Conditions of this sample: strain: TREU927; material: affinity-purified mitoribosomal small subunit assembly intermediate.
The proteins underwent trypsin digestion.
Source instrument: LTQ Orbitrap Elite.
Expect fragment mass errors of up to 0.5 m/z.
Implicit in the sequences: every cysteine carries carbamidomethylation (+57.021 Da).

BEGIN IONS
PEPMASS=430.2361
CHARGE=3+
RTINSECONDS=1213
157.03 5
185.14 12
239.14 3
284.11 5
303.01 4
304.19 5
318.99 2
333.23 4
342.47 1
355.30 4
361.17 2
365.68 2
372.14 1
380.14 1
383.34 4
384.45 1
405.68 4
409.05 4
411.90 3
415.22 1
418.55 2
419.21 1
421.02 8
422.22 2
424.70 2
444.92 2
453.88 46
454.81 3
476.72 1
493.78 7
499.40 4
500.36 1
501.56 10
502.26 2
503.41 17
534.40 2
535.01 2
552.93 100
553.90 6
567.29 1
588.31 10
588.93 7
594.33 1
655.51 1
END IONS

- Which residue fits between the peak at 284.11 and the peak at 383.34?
  A gap of 99.23 fits valine (V), residue mass 99.07.

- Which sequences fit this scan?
  LAVVPGGCFGRR, very high, 99%

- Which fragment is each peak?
  185.14	b2
284.11	b3
383.34	b4
384.45	b4 13C
453.88	y8²⁺
503.41	y9²⁺
552.93	y10²⁺
588.31	y11²⁺

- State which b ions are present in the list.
  b2, b3 and b4.

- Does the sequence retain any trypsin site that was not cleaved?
  The sequence shows 1: after R11.

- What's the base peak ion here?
  m/z 552.93 is due to y10²⁺, that is, the last 10 residues (VVPGGCFGRR), charge 2+.

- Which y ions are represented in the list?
  y8, y9, y10 and y11.